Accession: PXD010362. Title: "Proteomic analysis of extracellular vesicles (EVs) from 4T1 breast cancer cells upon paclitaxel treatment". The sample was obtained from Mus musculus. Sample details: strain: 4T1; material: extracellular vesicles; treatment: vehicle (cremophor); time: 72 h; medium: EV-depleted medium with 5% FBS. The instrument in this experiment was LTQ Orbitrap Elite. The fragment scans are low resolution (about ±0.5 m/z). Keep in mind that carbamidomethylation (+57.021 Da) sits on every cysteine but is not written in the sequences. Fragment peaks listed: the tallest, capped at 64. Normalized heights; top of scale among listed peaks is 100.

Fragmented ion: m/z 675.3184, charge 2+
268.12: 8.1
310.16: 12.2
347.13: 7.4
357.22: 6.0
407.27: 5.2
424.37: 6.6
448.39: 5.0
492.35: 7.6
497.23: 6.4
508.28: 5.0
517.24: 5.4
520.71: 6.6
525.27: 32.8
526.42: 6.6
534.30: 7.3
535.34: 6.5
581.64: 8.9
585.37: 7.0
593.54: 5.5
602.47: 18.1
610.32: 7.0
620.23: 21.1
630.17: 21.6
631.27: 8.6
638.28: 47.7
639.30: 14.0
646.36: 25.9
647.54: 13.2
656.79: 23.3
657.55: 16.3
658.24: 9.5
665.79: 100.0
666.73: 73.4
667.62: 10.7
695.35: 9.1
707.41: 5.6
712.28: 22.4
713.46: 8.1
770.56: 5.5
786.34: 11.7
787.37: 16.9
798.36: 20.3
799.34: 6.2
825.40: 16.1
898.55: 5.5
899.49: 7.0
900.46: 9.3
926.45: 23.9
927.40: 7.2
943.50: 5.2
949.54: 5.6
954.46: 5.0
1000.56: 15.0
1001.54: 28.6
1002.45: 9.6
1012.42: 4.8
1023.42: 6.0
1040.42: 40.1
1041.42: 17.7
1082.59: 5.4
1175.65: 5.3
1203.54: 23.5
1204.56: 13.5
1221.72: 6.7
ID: (-17.03)-QRQEICQNYK
Assignment confidence: almost certain, 99%
PTMs: ammonia loss on the N-terminus; Molecular formula: C56H88N18O19S; Monoisotopic mass: 1348.6194 Da; Precursor mass error: +2.1 ppm; Taxon: Mus musculus
Peaks accounted for: {"y2": 310.16, "y3": 424.37, "y5": 712.28, "y6": 825.40, "y7": 954.46, "y8": 1082.59, "b2": 268.12, "b4": 525.27, "b5": 638.28, "b6": 798.36, "b7": 926.45, "b8": 1040.42, "b9": 1203.54, "b9 2+": 602.47, "y3-NH3": 407.27, "y4-H2O": 534.30, "y5-NH3": 695.35, "b4-NH3": 508.28, "b8-NH3": 1023.42, "a4": 497.23, "a5": 610.32, "a8": 1012.42, "b5-H2O or y9 2+": 620.23, "b4 M+1": 526.42, "b5 M+1": 639.30, "y5 M+1": 713.46, "b6 M+1": 799.34, "b7 M+1": 927.40, "b8 M+1": 1041.42, "b9 M+1": 1204.56}